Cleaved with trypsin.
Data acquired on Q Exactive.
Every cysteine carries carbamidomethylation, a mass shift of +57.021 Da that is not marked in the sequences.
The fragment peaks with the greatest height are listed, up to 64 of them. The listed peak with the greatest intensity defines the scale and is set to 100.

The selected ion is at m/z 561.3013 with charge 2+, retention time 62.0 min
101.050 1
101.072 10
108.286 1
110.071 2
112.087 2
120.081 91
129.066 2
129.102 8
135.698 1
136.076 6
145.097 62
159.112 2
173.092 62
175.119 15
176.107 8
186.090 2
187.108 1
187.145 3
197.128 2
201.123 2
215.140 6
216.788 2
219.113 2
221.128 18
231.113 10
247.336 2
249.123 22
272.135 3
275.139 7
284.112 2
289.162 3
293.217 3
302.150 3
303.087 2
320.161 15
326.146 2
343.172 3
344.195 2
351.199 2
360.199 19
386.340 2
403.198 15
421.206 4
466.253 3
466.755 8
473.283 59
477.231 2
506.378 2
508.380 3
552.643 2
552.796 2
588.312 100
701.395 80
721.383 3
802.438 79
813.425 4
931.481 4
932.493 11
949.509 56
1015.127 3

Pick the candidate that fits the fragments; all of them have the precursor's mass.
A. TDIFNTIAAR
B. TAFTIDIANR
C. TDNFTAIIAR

Choice B (TAFTIDIANR).

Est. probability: 0.99
Annotation: 175.119 y1, 289.162 y2, 360.199 y3, 473.283 y4, 588.312 y5, 701.395 y6, 351.199 y6++, 802.438 y7, 949.509 y8, 173.092 b2, 320.161 b3, 421.206 b4, 272.135 y2-NH3, 343.172 y3-NH3, 466.253 y8-H2O++, 302.150 b3-H2O, 403.198 b4-H2O, 145.097 a2, 187.145 int TI-CO, 197.128 int TI-H2O, 215.140 int TI, 219.113 int AF, 221.128 int FT-CO, 231.113 int FT-H2O, 249.123 int FT, 477.231 int FTID, 112.087 Imm-R-NH3, 120.081 Imm-F